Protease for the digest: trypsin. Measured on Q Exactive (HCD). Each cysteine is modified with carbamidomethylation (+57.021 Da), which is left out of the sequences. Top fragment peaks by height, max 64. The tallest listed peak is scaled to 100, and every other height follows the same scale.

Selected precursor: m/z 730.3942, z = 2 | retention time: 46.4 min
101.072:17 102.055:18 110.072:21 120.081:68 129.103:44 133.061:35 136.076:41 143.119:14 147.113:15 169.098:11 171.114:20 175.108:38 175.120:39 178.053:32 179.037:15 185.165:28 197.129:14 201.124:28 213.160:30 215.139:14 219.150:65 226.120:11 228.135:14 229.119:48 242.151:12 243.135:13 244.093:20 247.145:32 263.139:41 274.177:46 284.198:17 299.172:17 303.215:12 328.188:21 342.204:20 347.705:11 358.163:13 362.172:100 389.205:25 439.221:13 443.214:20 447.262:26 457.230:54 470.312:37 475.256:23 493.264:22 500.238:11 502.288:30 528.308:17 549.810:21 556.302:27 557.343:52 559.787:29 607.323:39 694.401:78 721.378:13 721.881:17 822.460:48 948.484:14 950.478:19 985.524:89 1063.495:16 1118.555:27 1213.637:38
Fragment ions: 175.120 -> y1 +R, 470.312 -> y4 +PVV, 557.343 -> y5 +S, 694.401 -> y6 +H, 347.705 -> y6 2+, 822.460 -> y7 +Q, 985.524 -> y8 +Y, 493.264 -> y8 2+, 549.810 -> y9 2+ +I, 1213.637 -> y10 +D, 607.323 -> y10 2+, 247.145 -> b2 +FV, 362.172 -> b3 +D, 475.256 -> b4 +I, 443.214 -> b7-H2O 2+, 219.150 -> a2, 447.262 -> a4, 721.881 -> parent-NH3 2+, 197.129 -> internal PV, 201.124 -> internal DI-CO, 229.119 -> internal DI, 328.188 -> internal VDI, 101.072 -> imm. Q, 110.072 -> imm. H, 120.081 -> imm. F, 136.076 -> imm. Y
Hits:
1. FVDIYQHSPVVR [99%]
Modifications: none; Formula: C68H102N18O18; Monoisotopic mass: 1458.7619 Da; Share of listed intensity explained: 55%; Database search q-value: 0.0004; Order not fixed by the main ion series: F1-V2, P9-V11